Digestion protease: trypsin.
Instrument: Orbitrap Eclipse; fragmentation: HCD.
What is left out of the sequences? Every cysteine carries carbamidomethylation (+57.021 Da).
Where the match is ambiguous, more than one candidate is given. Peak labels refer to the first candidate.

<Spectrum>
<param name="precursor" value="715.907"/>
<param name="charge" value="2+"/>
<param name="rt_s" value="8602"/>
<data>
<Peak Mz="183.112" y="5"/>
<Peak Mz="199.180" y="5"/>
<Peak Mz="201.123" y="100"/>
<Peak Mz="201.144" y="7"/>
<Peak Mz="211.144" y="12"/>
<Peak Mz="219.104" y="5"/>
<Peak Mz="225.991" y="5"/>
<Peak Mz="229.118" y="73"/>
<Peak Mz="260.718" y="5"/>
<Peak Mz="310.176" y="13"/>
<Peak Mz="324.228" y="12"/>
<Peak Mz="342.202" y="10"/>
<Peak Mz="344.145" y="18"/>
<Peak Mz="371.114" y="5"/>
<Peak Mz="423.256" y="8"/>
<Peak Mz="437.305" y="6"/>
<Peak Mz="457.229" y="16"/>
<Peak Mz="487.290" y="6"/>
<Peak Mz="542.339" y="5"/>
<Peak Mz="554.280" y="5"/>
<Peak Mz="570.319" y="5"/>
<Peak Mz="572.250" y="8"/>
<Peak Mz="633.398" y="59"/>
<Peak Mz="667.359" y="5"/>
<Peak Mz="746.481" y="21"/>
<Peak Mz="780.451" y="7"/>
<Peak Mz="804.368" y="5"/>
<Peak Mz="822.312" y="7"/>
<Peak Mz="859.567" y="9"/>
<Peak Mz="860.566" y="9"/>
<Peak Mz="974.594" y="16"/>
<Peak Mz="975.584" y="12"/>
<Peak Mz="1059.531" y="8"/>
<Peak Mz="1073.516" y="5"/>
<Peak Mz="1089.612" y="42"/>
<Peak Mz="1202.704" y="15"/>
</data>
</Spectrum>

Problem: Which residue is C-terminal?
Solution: Lysine, i.e. K.

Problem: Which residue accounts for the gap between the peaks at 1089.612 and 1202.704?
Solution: Gap 113.092: leucine or isoleucine (L/I), residue mass 113.084.

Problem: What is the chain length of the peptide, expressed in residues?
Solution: A total of 12 residues.

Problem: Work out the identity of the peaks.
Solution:
310.176 → y2 +YK
423.256 → y3 +L
633.398 → y5 +PL
746.481 → y6 +L
859.567 → y7 +I
974.594 → y8 +D
1089.612 → y9 +D
1202.704 → y10 +L
229.118 → b2 +DL
342.202 → b3 +L
457.229 → b4 +D
572.250 → b5 +D
201.123 → a2
211.144 → int(LP)
324.228 → int(ILP)
344.145 → int(LDD)
487.290 → int(PLLY)
860.566 → y7 13C

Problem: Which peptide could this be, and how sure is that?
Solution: DLLDDILPLLYK - 99%

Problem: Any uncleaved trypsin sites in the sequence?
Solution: Missed cleavages: none.

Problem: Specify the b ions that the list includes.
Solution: b2, b3, b4 and b5.

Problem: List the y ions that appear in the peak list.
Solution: y2, y3, y5, y6, y7, y8, y9 and y10.

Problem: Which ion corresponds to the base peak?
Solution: It is a2 at m/z 201.123: the first 2 residues (DL), charge 1+, minus CO.